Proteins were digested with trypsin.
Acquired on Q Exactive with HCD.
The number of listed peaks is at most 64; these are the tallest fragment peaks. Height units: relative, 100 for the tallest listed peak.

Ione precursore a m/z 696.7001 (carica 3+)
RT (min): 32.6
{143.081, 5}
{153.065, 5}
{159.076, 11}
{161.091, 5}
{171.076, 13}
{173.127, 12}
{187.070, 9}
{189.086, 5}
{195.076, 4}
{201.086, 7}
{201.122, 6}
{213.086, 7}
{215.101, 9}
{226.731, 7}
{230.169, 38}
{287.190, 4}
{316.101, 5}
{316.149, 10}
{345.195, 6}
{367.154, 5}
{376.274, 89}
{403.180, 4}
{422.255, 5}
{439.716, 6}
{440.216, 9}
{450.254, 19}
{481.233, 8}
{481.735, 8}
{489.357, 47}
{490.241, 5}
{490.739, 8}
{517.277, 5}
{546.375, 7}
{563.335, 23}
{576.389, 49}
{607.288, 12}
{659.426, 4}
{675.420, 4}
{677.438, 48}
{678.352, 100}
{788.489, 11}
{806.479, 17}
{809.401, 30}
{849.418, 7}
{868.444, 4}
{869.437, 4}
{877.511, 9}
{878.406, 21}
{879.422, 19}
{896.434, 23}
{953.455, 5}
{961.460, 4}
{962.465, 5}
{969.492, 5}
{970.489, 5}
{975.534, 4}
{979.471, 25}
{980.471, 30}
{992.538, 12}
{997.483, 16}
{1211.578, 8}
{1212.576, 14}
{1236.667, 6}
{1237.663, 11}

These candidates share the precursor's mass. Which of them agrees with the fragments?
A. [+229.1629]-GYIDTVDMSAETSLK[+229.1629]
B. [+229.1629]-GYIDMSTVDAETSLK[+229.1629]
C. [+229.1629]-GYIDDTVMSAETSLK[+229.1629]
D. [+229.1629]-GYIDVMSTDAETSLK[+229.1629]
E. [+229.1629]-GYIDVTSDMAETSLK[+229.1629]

B, namely [+229.1629]-GYIDMSTVDAETSLK[+229.1629]. For the b and y ions, the match counts are 11 for A, 14 for B, 11 for C, 12 for D and 11 for E.

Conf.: 0.99
What each peak is:
internal DA-CO 159.076
internal ST-CO 161.091
internal ST-H2O 171.076
internal TV-CO 173.127
internal DA 187.070
internal ST 189.086
internal AE 201.086
internal TV 201.122
internal VD 215.101
intact tag 230.169
b1+ 287.190
internal TVD 316.149
y1+ 376.274
internal STVD 403.180
a2+ 422.255
b2+ 450.254
y2+ 489.357
b3+ 563.335
y3+ 576.389
y4-H2O+ 659.426
y4+ 677.438
y5+ 806.479
b5+ 809.401
a6+ 868.444
a6+ 13C 869.437
y6+ 877.511
b6+ 896.434
a7+ 969.492
a7+ 13C 970.489
b7-H2O+ 979.471
b7-H2O+ 13C 980.471
y7+ 992.538
b7+ 997.483
b9+ 1211.578